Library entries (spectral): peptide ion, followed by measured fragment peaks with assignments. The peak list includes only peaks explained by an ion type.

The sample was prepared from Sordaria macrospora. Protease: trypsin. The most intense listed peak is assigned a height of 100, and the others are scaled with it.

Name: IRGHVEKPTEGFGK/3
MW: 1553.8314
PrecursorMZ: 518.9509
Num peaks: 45
110.070 2 imm(H)
120.081 5 imm(F)
129.102 74 y1-H2O
130.086 9 y1-NH3
147.113 7 y1
171.114 4 int(PT-CO)
181.097 2 int(PT-H2O)
186.123 6 y2-H2O
195.089 2 int(GH)
199.108 5 int(PT)
204.135 15 y2
232.640 3 b4^2
253.167 6 b2-NH3
270.192 3 b2
282.175 4 b5^2
294.155 1 int(GHV)
310.139 2 int(PTE-H2O)
327.215 1 b3
328.152 1 int(PTE)
346.694 6 b6^2
351.201 4 y3
368.188 10 y7^2
385.173 5 int(PTEG)
401.738 1 b7-H2O^2
408.225 15 y4
436.276 6 a4
447.246 2 b4-NH3
464.273 55 b4
532.242 5 int(PTEGF)
535.346 25 a5
537.268 14 y5
546.311 1 b5-NH3
563.341 25 b5
589.261 2 int(PTEGFG)
620.304 2 y6-H2O
638.315 20 y6
664.390 16 a6
675.357 3 b6-NH3
692.384 68 b6
717.358 11 y7-H2O
735.367 100 y7
820.479 35 b7
863.460 11 y8
974.499 3 y9-H2O
992.497 5 y9
Confidence: confident

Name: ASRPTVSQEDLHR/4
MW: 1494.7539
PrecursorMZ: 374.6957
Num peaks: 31
110.072 13 imm(H)
112.087 4 imm(R-NH3)
131.082 5 a2
156.593 3 y2^2
159.076 2 b2
175.119 41 y1
188.102 2 int(SQ-CO)
213.135 8 y3^2
216.097 25 int(SQ)
287.181 2 a3
294.168 3 y2-H2O
295.152 3 y2-NH3
312.176 37 y2
315.176 17 b3
326.164 4 y5-H2O^2
390.194 4 y6-H2O^2
390.685 14 y6-NH3^2
425.262 41 y3
442.240 24 int(SRPT)
442.713 9 y7^2
485.281 17 a5
495.267 33 b5-H2O
513.274 66 b5
540.287 46 y4
584.349 11 a6
612.343 10 b6
651.319 14 y5-H2O
669.332 100 y5
780.361 23 y6-NH3
797.390 9 y6
884.416 14 y7
Confidence: confident

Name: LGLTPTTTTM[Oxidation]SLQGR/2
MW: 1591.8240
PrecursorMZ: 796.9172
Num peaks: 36
171.113 13 b2
175.120 5 y1
187.144 3 int(LT-CO)
197.128 4 int(LT-H2O)
199.108 7 int(TP)
215.139 12 int(LT)
232.140 5 y2
254.150 8 int(GLT-H2O)
272.160 13 int(GLT)
282.145 5 int(TPT-H2O)
284.196 16 b3
300.157 2 int(TPT)
357.250 5 a4
360.201 4 y3
367.235 12 b4-H2O
385.244 16 b4
473.284 2 y4
560.316 6 y5
572.804 5 y11-CH4SO^2
595.799 3 y11-H2O^2
604.801 30 y11^2
643.356 3 y6-CH4SO
646.320 2 y12-H2O^2
655.322 8 y12^2
707.354 4 y6
787.913 9 parent-H2O^2
808.397 10 y7
845.450 7 y8-CH4SO
909.444 15 y8
1010.491 19 y9
1047.541 5 y10-CH4SO
1111.538 13 y10
1144.596 63 y11-CH4SO
1190.579 4 y11-H2O
1208.593 100 y11
1309.640 7 y12
Confidence: confident

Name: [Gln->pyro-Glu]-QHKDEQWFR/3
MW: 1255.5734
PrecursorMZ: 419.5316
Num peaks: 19
102.055 15 imm(E)
110.071 100 imm(H)
120.081 24 imm(F)
158.092 6 y1-NH3
175.119 41 y1
221.105 20 a2
246.614 9 b4^2
249.098 25 b2
302.130 6 b5-H2O^2
305.161 6 y2-NH3
322.187 55 y2
377.191 6 b3
474.210 8 b4-H2O
491.243 13 y3-NH3
492.223 12 b4
508.266 52 y3
603.253 12 b5-H2O
619.296 24 y4-NH3
636.326 5 y4
Confidence: confident

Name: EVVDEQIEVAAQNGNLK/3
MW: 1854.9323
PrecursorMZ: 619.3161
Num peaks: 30
129.102 27 y1-H2O
130.086 7 y1-NH3
147.113 17 y1
201.123 38 a2
215.103 11 int(VD)
229.118 21 b2
240.098 8 int(EQ-H2O)
245.076 20 int(DE)
258.109 10 int(EQ)
310.175 12 b3-H2O
373.133 21 int(DEQ)
399.196 6 int(NGNL)
431.261 19 y4
472.202 17 int(VDEQ)
545.306 39 y5
554.247 14 b5-H2O
656.338 41 y6-NH3
673.364 35 y6
682.301 12 b6-H2O
700.311 33 b6
744.397 93 y7
795.385 21 b7-H2O
796.370 9 b7-NH3
813.396 24 b7
815.436 100 y8
914.506 55 y9
942.436 20 b8
1025.536 12 y10-H2O
1043.551 32 y10
1156.618 7 y11
Confidence: confident